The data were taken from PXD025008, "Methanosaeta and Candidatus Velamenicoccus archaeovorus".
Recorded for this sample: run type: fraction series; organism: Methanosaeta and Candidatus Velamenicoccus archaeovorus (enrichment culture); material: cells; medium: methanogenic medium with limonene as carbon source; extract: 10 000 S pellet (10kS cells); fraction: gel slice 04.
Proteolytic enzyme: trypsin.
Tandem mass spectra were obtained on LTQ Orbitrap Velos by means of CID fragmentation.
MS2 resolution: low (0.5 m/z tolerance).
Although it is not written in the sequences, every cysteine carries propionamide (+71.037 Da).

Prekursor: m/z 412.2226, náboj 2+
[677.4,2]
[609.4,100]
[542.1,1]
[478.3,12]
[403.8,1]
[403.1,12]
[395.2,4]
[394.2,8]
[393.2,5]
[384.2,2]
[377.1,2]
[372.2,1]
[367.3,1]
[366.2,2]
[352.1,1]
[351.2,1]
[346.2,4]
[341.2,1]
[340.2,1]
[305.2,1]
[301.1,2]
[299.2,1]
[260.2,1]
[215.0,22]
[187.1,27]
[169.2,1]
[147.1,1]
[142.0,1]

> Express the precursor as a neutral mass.
Computed: 822.431 Da. Method: (m/z − 1.00728) × 2.

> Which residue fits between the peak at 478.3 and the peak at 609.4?
Gap: 131.1 | Match: methionine (M) | Residue mass: 131.0

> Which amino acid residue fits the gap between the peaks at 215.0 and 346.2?
A residue mass of 131.0, that of methionine (M), matches the observed gap of 131.2.

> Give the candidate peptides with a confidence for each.
DVMAFLK
Posterior probability: 95%

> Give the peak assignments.
478.3: y4+, 609.4: y5+, 215.0: b2+, 346.2: b3+, 187.1: a2+, 403.1: p-H2O++

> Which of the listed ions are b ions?
b2 and b3.

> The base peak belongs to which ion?
The signal at m/z 609.4 corresponds to y5+, namely the last 5 residues (MAFLK), charge 1+.

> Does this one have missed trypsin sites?
None were missed.